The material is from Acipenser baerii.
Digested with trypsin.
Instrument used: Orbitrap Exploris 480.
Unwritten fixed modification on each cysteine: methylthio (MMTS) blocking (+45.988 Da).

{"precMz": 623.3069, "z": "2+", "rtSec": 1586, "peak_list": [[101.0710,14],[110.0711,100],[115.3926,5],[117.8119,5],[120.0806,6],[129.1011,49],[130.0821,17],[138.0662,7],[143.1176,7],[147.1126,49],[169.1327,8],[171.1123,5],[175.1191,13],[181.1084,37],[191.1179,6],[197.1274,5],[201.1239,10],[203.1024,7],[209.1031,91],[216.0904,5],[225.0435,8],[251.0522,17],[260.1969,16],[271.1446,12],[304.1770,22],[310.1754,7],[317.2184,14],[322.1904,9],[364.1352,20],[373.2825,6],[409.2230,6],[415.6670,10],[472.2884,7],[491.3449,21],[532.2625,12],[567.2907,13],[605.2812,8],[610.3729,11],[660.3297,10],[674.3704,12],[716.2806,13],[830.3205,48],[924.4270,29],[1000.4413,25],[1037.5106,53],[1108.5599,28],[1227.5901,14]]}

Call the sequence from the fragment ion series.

The precursor m/z of 623.3069 at charge 2+ translates to a neutral mass of 1244.599 Da.

From the C-terminus, the y series, with water plus one proton (19.018) as its origin:
y1 147.1126: +128.0948 = K
y3 317.2184: +170.1058 = maybe A + V, or G + L/I; order not shown
y 924.4270: +607.2086 = residues not identified by this step
y 1037.5106: +113.0836 = L/I
y 1108.5599: +71.0493 = A
What is left from the last y ion to MH+: 137.05 = H

b ions read from the N-terminal end; the starting point is a proton (1.007):
b2 209.1031: +208.0958 = maybe A + H; order not shown
b3 322.1904: +113.0873 = L/I
b4 409.2230: +87.0326 = S
b6 567.2907: +158.0677 = maybe A + S, or G + T; order not shown
b7 716.2806: +148.9899 = C(+45.99)
b8 830.3205: +114.0399 = N
b10 1000.4413: +170.1208 = maybe A + V, or G + L/I; order not shown
Delta mass, final b ion to full peptide (MH+ minus water): 227.15 = maybe A + R, or K + V; order not shown

From b 830.3205, y 317.2184 and the neutral mass: 99.07 = V
From b 1000.4413, y 317.2184 and the neutral mass: 71.05 = A
From b 1000.4413, y 147.1126 and the neutral mass: 99.06 = V

These singly charged ions give only part of the sequence: HALS[158.0677]CNVAVK. L = Leu or Ile.

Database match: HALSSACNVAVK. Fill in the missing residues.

SA accounts for the 158.0677 gap (calc. 158.069).
Total: 1244.601 Da calculated, 1244.599 Da from the precursor.

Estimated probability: 99%
Peaks accounted for: 110.0711 = imm. H; 129.1011 = y1-H2O; 143.1176 = internal VA-CO; 147.1126 = y1; 171.1123 = internal VA; 181.1084 = a2; 201.1239 = internal LS; 209.1031 = b2; 304.1770 = b3-H2O; 317.2184 = y3; 322.1904 = b3; 409.2230 = b4; 415.6670 = b8++; 567.2907 = b6; 716.2806 = b7; 830.3205 = b8; 924.4270 = y9; 1000.4413 = b10; 1037.5106 = y10; 1108.5599 = y11